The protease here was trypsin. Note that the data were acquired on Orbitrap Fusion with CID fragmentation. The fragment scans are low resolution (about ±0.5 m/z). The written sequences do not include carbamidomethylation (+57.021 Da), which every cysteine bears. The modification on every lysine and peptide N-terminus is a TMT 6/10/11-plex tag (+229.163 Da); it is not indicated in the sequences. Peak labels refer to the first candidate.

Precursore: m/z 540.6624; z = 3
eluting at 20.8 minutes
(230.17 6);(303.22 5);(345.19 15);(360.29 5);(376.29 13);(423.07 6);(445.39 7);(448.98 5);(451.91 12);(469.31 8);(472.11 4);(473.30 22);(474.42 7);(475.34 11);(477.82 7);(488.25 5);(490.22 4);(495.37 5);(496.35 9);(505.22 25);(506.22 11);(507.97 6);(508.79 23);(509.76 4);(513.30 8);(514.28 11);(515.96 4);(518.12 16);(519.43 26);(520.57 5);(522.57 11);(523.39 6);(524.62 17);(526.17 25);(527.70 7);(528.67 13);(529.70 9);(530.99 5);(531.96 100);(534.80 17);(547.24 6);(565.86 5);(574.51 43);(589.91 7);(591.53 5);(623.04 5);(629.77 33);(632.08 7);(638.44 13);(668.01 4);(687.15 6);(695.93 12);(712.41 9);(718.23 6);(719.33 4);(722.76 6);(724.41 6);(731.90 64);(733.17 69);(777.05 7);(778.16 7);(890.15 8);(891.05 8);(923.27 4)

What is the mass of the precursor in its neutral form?
Subtract 1.00728 from the m/z and multiply the result by 3: 1618.965 Da.

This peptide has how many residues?
8 residues.

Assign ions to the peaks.
y1 (376.29), y5^2 (526.17), y6^2 (574.51), y7^2 (638.44), b1 (345.19), b2 (473.30), b5 (724.41), b7^2 (623.04), prec-H2O^3 (534.80), b2 iso1 (474.42)

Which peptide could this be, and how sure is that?
DQPPGYKK - near certain